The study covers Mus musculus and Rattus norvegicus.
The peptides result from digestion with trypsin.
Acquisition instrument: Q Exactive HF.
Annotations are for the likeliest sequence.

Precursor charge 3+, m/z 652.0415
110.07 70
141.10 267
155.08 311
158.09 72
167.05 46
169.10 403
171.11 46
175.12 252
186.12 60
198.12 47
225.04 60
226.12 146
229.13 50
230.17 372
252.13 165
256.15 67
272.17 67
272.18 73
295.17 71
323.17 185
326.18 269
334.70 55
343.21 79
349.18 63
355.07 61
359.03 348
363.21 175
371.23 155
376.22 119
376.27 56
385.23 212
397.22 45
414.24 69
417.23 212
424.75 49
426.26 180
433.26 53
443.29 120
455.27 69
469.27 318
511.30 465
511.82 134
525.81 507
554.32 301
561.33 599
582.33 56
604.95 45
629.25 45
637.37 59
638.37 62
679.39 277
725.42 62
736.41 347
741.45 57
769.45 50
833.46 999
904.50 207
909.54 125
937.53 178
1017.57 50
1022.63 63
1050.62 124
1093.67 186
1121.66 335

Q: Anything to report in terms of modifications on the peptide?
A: Yes, a TMT 6/10/11-plex tag on the N-terminus.

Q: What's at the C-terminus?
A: R = arginine.

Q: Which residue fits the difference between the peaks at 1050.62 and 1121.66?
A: Measured gap 71.04 versus residue mass 71.04: a match to alanine (A).

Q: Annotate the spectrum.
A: 141.10 (internal PA-CO) | 155.08 (internal PG) | 158.09 (y1-NH3) | 169.10 (internal PA) | 175.12 (y1) | 198.12 (internal QP-CO) | 226.12 (internal QP) | 229.13 (y2-NH3) | 230.17 (intact tag) | 252.13 (internal PGP) | 256.15 (y5^2) | 323.17 (internal APGP) | 326.18 (y3-NH3) | 334.70 (b4^2) | 343.21 (y3) | 376.22 (b5-H2O^2) | 385.23 (b5^2) | 397.22 (y4-NH3) | 414.24 (y4) | 417.23 (y9^2) | 424.75 (b6-H2O^2) | 426.26 (b2-NH3) | 443.29 (b2) | 469.27 (b7^2) | 511.30 (y5) | 525.81 (b8^2) | 554.32 (b3-NH3) | 561.33 (b9^2) | 582.33 (y6) | 638.37 (b11^2) | 679.39 (y7) | 736.41 (y8) | 741.45 (a5) | 769.45 (b5) | 833.46 (y9) | 904.50 (y10) | 909.54 (a7) | 937.53 (b7) | 1022.63 (a8) | 1050.62 (b8) | 1093.67 (a9) | 1121.66 (b9)

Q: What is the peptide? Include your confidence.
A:
* (tmt)-RGQPTPALAPGPAPAPAR: 0.98

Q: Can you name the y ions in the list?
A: y1, y3, y4, y5, y6, y7, y8, y9 and y10.

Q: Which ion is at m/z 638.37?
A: m/z 638.37 is assigned as b11^2, that is, the first 11 residues (RGQPTPALAPG), charge 2+.

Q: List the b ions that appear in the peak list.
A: b2, b4, b5, b7, b8, b9 and b11.

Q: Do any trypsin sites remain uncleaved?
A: 1, namely after R1.